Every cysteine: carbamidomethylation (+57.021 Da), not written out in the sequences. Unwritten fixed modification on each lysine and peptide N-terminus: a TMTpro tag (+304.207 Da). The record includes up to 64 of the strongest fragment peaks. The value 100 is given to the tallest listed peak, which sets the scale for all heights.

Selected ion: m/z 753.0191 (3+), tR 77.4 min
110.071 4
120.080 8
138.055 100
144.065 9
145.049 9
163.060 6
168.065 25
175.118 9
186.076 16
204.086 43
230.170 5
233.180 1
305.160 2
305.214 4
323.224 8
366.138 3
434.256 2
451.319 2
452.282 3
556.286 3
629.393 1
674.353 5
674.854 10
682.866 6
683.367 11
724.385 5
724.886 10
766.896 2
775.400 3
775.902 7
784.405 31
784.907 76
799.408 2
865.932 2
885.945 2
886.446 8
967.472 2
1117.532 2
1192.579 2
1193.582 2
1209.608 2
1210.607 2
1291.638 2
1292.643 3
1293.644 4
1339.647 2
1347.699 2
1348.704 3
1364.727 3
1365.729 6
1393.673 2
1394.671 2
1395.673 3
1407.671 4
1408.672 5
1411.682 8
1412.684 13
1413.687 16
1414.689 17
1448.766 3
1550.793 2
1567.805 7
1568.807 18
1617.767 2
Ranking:
#1 FN[Glycan:HexNAc2Hex3]GSVSFFR (confidence 0.90)
PTMs: an N-glycan of composition HexNAc2Hex3 on N2 | Molecular formula: C92[13C]7H150N16[15N]2O41 | Precursor error: -1.2 ppm | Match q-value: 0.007 | Protein: Microfibril-associated glycoprotein 4 (MFAP4, P55083) | Protein positions: 86-94 | Order not fixed by the main ion series: G3-V5, S6-F8
Ions assigned:
110.071 4 unassigned
120.080 8 immonium F
138.055 100 HexNAc fragment
144.065 9 HexNAc fragment
145.049 9 unassigned
163.060 6 unassigned
168.065 25 HexNAc-2H2O
175.118 9 y1
186.076 16 HexNAc-H2O
204.086 43 HexNAc
230.170 5 unassigned
233.180 1 unassigned
305.160 2 y2-NH3
305.214 4 tag ion
323.224 8 unassigned
366.138 3 HexHexNAc
434.256 2 unassigned
451.319 2 unassigned
452.282 3 b1
556.286 3 y4
629.393 1 unassigned
674.353 5 unassigned
674.854 10 unassigned
682.866 6 Y0++
683.367 11 unassigned
724.385 5 y6-H2O
724.886 10 unassigned
766.896 2 unassigned
775.400 3 unassigned
775.902 7 unassigned
784.405 31 Y1++
784.907 76 unassigned
799.408 2 y7
865.932 2 unassigned
885.945 2 Y2++
886.446 8 unassigned
967.472 2 unassigned
1117.532 2 unassigned
1192.579 2 unassigned
1193.582 2 unassigned
1209.608 2 unassigned
1210.607 2 unassigned
1291.638 2 unassigned
1292.643 3 unassigned
1293.644 4 unassigned
1339.647 2 unassigned
1347.699 2 unassigned
1348.704 3 unassigned
1364.727 3 Y0
1365.729 6 unassigned
1393.673 2 unassigned
1394.671 2 unassigned
1395.673 3 unassigned
1407.671 4 unassigned
1408.672 5 unassigned
1411.682 8 unassigned
1412.684 13 unassigned
1413.687 16 unassigned
1414.689 17 unassigned
1448.766 3 unassigned
1550.793 2 unassigned
1567.805 7 Y1
1568.807 18 unassigned
1617.767 2 unassigned

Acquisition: Sampled organism(s): Homo sapiens. Digestion enzyme: trypsin. Fragmentation by HCD; spectra measured on Orbitrap Exploris 480.